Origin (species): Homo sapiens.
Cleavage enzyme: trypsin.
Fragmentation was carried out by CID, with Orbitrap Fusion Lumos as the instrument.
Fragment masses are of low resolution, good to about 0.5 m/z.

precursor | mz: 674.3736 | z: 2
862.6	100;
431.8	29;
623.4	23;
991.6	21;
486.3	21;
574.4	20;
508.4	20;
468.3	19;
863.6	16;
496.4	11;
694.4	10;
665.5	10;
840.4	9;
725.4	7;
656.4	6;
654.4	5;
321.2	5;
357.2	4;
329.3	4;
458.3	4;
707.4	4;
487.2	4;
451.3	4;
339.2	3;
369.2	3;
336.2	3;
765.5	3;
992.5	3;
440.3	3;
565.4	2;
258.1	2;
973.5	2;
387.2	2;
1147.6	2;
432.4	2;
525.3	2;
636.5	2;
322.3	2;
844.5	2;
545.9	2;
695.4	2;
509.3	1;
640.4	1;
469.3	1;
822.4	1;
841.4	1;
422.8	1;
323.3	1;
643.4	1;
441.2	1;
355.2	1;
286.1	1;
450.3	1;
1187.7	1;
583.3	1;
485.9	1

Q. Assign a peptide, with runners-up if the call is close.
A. (+304.21)-FSDADGK(+304.21), 0.95

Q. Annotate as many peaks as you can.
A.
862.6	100 [unknown];
431.8	29 [unknown];
623.4	23 [y3+];
991.6	21 [unknown];
486.3	21 [unknown];
574.4	20 [unknown];
508.4	20 [y2+];
468.3	19 [unknown];
863.6	16 [unknown];
496.4	11 [unknown];
694.4	10 [y4+];
665.5	10 [precursor-H2O++];
840.4	9 [b5+];
725.4	7 [b4+];
656.4	6 [unknown];
654.4	5 [b3+];
321.2	5 [unknown];
357.2	4 [unknown];
329.3	4 [unknown];
458.3	4 [unknown];
707.4	4 [b4-H2O+];
487.2	4 [unknown];
451.3	4 [y1+];
339.2	3 [unknown];
369.2	3 [unknown];
336.2	3 [unknown];
765.5	3 [unknown];
992.5	3 [unknown];
440.3	3 [unknown];
565.4	2 [unknown];
258.1	2 [unknown];
973.5	2 [unknown];
387.2	2 [unknown];
1147.6	2 [unknown];
432.4	2 [unknown];
525.3	2 [unknown];
636.5	2 [unknown];
322.3	2 [unknown];
844.5	2 [unknown];
545.9	2 [unknown];
695.4	2 [y4+ isotope];
509.3	1 [y2+ isotope];
640.4	1 [unknown];
469.3	1 [unknown];
822.4	1 [b5-H2O+];
841.4	1 [b5+ isotope];
422.8	1 [unknown];
323.3	1 [unknown];
643.4	1 [unknown];
441.2	1 [unknown];
355.2	1 [unknown];
286.1	1 [unknown];
450.3	1 [unknown];
1187.7	1 [unknown];
583.3	1 [unknown];
485.9	1 [unknown]